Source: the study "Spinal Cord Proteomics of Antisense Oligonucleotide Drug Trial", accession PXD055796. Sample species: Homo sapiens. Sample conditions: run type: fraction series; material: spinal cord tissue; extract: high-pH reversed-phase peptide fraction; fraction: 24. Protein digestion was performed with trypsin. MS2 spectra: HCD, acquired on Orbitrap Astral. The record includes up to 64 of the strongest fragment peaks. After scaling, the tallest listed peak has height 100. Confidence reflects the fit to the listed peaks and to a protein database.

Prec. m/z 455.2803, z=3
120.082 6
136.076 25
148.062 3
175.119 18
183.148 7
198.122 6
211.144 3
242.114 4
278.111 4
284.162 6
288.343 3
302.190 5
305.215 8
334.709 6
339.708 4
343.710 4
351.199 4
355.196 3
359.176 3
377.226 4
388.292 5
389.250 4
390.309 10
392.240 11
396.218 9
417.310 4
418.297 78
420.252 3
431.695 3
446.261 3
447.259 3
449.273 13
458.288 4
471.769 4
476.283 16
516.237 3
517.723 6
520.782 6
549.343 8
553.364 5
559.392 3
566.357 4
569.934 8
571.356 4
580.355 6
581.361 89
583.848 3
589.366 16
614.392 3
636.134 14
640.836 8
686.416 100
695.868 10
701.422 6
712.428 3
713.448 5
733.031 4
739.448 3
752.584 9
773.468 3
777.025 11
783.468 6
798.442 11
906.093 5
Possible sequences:
1. (tmtpro)-LYPPLSTIR: secure
Mods: a TMTpro tag on the N-terminus; Molecular formula: C58[13C]7H107N13[15N]2O16; Mass error: -0.4 ppm; Explained intensity: 64%; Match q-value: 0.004; Taxon: Homo sapiens; Order not fixed by the main ion series: T7-I8
Identified fragments: 175.119 = y1 +R | 389.250 = y3 +TI | 476.283 = y4 +S | 589.366 = y5 +L | 686.416 = y6 +P | 343.710 = y6^2 | 783.468 = y7 +P | 392.240 = y7^2 | 418.297 = b1 +(tmtpro)-L | 581.361 = b2 +Y | 571.356 = y5-H2O | 334.709 = y6-H2O^2 | 390.309 = a1 | 553.364 = a2 | 449.273 = prec-H2O^3 | 183.148 = int PL-CO | 211.144 = int PL | 136.076 = imm. Y | 305.215 = intact tag